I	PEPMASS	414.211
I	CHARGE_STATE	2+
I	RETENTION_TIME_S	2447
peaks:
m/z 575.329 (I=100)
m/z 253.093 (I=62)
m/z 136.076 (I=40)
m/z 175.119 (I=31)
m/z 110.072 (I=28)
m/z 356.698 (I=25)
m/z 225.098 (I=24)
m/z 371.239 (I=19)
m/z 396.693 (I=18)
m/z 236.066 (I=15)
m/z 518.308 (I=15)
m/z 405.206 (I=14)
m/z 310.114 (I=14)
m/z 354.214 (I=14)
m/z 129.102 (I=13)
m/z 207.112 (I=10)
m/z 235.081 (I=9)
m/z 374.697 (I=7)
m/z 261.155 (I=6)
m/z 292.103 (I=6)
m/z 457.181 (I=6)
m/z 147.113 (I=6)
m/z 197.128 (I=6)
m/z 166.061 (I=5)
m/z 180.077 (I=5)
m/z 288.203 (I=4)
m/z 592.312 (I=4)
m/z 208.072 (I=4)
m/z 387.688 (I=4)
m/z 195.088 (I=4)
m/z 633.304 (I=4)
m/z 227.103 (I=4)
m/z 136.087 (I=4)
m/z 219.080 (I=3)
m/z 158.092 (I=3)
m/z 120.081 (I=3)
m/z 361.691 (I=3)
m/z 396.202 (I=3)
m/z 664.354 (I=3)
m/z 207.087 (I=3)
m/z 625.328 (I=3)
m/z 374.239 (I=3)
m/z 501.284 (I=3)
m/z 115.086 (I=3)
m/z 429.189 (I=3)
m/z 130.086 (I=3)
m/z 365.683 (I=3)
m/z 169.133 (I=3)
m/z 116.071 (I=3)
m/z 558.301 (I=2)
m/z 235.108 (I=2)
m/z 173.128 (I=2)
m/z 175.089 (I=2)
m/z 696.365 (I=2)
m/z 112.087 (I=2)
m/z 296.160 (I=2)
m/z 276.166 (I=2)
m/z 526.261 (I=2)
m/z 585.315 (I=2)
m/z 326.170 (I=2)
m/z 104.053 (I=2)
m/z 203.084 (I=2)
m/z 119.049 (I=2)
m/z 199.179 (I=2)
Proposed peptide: DHGFPVR
Confidence in the match: secure
Mods: none; Elemental formula: C37H54N12O10; Theoretical neutral mass: 826.4086 Da; Matched intensity: 65%; Neutral mass: 826.407 Da
Assignments:
175.119 y1
371.239 y3
518.308 y4
575.329 y5
356.698 y6^2+
253.093 b2
310.114 b3
457.181 b4
158.092 y1-NH3
354.214 y3-NH3
501.284 y4-NH3
558.301 y5-NH3
235.081 b2-H2O
292.103 b3-H2O
225.098 a2
429.189 a4
405.206 prec-H2O^2+
169.133 int(PV-CO)
195.088 int(HG)
197.128 int(PV)
110.072 immonium H
112.087 immonium R-NH3
120.081 immonium F

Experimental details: The sample was prepared from Mus musculus. The digesting enzyme was trypsin.